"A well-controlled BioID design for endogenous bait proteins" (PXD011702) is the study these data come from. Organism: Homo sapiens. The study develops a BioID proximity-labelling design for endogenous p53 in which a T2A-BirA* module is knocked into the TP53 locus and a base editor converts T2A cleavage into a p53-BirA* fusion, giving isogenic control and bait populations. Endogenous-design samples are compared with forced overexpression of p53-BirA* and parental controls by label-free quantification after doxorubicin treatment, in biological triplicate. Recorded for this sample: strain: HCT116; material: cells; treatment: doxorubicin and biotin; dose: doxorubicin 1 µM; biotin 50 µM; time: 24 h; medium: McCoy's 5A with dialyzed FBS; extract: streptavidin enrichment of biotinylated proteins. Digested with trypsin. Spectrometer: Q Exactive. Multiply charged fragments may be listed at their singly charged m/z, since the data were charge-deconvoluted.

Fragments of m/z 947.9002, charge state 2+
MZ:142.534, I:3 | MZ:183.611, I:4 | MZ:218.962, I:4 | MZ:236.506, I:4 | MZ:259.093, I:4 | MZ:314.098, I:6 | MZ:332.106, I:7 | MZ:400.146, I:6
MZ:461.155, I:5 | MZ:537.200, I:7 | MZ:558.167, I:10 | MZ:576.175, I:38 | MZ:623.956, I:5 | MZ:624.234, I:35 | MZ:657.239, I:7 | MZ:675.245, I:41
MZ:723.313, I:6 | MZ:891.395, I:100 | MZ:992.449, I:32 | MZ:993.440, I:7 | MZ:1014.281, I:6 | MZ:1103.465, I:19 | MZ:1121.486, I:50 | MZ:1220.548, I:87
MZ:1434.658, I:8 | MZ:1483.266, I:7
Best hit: DSEEDVVETPAVSHDEH
Probability correct: 99%
Molecular formula: C77H115N21O35
Mass error: -0.3 ppm
Share of listed intensity explained: 92%
Cleavages seen: 11 of 16
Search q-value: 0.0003
Protein match: Lipoamide acyltransferase component of branched-chain alpha-keto acid dehydrogenase complex, mitochondrial (DBT, P11182)
Position in protein: 145-161
Observed mass: 1893.786 Da
What each peak is:
  400.146 y3
  537.200 y4
  624.234 y5
  723.313 y6
  891.395 y8
  992.449 y9
  1121.486 y10
  1220.548 y11
  1434.658 y13
  332.106 b3
  461.155 b4
  576.175 b5
  675.245 b6
  1103.465 y10-H2O
  314.098 b3-H2O
  558.167 b5-H2O
  657.239 b6-H2O
  259.093 EE internal